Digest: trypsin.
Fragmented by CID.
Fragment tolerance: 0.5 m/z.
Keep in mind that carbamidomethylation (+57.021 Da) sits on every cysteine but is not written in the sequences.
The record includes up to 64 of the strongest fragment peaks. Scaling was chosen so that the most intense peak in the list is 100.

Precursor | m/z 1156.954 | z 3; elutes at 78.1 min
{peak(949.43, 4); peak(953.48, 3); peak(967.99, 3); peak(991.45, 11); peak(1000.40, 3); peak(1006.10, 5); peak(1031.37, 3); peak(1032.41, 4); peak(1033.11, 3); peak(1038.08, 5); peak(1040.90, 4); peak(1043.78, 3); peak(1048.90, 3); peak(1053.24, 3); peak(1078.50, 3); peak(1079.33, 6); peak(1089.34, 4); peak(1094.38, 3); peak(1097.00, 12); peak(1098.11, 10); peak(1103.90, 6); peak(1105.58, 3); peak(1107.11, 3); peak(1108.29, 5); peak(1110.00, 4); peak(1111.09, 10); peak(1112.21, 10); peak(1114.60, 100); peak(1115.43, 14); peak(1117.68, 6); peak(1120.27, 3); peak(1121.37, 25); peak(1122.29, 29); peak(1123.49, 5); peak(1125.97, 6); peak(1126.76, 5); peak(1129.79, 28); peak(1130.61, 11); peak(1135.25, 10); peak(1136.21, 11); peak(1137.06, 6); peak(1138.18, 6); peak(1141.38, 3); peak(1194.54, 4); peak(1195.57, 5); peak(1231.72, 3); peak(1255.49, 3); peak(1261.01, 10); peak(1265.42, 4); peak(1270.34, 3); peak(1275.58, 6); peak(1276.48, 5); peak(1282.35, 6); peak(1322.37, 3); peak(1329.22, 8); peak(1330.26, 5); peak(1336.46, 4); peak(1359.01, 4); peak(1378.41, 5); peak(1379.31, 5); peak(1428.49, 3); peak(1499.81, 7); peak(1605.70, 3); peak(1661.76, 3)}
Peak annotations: -
Top hit: no peptide assigned
Neutral mass: 3467.840 Da